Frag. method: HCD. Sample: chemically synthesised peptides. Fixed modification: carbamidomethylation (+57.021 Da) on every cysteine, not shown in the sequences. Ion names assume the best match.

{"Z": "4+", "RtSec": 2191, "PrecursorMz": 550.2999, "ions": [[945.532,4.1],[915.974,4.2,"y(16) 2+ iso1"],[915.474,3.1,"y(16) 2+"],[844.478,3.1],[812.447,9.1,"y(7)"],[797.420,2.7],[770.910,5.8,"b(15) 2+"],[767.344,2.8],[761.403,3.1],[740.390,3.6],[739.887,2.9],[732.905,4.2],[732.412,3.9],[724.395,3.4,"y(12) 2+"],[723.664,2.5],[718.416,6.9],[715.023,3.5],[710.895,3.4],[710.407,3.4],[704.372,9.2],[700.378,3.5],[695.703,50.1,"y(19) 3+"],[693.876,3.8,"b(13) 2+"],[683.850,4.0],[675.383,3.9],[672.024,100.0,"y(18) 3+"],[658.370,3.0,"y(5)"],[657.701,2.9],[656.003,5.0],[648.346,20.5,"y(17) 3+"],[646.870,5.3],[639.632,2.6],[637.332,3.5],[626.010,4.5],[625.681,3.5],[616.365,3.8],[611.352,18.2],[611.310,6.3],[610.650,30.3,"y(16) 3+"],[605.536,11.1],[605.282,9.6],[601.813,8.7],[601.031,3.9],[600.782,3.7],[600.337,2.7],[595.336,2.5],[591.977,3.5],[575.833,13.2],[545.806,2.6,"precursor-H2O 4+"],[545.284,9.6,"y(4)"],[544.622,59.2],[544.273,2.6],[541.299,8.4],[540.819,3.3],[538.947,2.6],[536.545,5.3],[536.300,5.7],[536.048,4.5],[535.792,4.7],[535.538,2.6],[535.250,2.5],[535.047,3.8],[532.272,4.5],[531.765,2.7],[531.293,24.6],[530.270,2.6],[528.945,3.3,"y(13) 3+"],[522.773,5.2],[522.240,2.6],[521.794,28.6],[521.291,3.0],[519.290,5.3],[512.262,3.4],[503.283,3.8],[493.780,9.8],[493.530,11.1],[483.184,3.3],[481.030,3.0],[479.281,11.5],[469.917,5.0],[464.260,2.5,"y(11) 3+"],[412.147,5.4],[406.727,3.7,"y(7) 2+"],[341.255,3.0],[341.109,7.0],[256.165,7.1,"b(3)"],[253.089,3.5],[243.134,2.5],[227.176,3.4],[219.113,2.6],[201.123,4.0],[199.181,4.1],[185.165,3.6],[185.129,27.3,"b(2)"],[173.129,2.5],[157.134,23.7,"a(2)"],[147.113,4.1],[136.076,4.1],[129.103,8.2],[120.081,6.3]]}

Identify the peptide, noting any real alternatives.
{"LAAIGSTHGHRWVPGICLPR": 0.99}

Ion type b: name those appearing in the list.
b2, b3, b13 and b15.

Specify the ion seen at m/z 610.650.
The annotation at m/z 610.650 is y(16) 3+, which stands for the last 16 residues (GSTHGHRWVPGICLPR), charge 3+.